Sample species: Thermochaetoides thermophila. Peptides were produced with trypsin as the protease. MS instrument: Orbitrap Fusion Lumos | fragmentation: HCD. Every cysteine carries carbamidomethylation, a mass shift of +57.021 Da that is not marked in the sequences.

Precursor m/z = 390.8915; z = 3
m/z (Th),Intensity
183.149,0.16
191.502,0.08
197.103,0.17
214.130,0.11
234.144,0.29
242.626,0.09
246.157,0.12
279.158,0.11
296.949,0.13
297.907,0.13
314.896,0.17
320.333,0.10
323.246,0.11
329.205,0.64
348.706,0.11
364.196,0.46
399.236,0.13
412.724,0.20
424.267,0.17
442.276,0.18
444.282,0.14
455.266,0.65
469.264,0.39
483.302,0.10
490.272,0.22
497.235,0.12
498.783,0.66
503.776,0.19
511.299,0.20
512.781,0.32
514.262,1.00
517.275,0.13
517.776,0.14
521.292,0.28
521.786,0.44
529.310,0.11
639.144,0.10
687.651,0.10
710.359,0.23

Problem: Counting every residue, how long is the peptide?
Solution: Residues: 10.

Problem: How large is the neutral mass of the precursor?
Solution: 1169.653 Da, found by subtracting 1.00728 from the m/z and multiplying the difference by 3.

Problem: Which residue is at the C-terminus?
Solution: Lysine [K].

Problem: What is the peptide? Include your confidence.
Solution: {"RLEDGRPLSK": "firm, 99%"}

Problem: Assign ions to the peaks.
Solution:
214.130 y4-17(2+)
234.144 y2
329.205 y6(2+)
364.196 b6(2+)
399.236 b3
412.724 b7(2+)
424.267 int. GRPL
444.282 y4
469.264 b8(2+)
497.235 b4-17
498.783 y9-18(2+)
503.776 b9-18(2+)
512.781 b9(2+)
514.262 b4
710.359 b6-17

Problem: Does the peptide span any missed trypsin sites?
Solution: 1 in total, after R1.